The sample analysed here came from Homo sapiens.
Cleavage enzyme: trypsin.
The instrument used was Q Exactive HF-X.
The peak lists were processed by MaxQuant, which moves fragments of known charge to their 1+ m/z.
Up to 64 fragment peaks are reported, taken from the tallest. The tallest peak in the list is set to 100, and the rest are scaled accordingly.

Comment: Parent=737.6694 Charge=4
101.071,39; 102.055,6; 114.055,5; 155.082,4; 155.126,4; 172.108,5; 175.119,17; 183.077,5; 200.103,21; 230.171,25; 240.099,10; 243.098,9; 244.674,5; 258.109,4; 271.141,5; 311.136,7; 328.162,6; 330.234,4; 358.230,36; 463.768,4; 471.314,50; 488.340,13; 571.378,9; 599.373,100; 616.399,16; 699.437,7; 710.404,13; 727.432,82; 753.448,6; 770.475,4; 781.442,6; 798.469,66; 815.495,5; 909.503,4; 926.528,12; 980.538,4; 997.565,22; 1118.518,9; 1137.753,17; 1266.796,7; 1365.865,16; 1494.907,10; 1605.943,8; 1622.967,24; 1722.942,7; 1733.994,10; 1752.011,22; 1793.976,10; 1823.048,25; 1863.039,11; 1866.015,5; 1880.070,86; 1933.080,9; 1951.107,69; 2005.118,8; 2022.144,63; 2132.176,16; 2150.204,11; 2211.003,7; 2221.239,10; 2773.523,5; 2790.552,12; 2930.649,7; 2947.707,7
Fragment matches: immonium Q at 101.071 | immonium E at 102.055 | int(QA-CO) at 172.108 | y1 at 175.119 | int(QA) at 200.103 | whole tag at 230.171 | int(EQ-H2O) at 240.099 | int(EQ) at 258.109 | int(AQA) at 271.141 | int(QQA) at 328.162 | a1 at 330.234 | b1 at 358.230 | b2 at 471.314 | a3 at 571.378 | b3 at 599.373 | y3-NH3 at 616.399 | a4 at 699.437 | b4-NH3 at 710.404 | b4 at 727.432 | a5 at 770.475 | b5-NH3 at 781.442 | b5 at 798.469 | b6-NH3 at 909.503 | b6 at 926.528 | b7-NH3 at 980.538 | b7 at 997.565 | y5 at 1137.753 | y6 at 1266.796 | y7 at 1365.865 | y8 at 1494.907 | y9-NH3 at 1605.943 | y9 at 1622.967 | y10-H2O at 1733.994 | y10 at 1752.011 | y11 at 1823.048 | y12-NH3 at 1863.039 | y12 at 1880.070 | y13-H2O at 1933.080 | y13 at 1951.107 | y14-NH3 at 2005.118 | y14 at 2022.144 | y15-H2O at 2132.176 | y15 at 2150.204 | y16 at 2221.239
First choice: [TMT6plex]-QLQQAQAAGAEQEVEK[TMT6plex]FTK[TMT6plex]R
Probability: 0.99
Modified residues: a TMT 6/10/11-plex tag on the N-terminus, a TMT 6/10/11-plex tag on K16 and a TMT 6/10/11-plex tag on K19
Elemental formula: C120[13C]12H218N33[15N]3O39
Theoretical neutral mass: 2946.6496 Da
Error: -0.4 ppm
Explained intensity: 88%
Bonds covered: 16 of 19
Protein's organism: Homo sapiens
Measured neutral mass: 2946.648 Da
Order taken from the database: K16-K19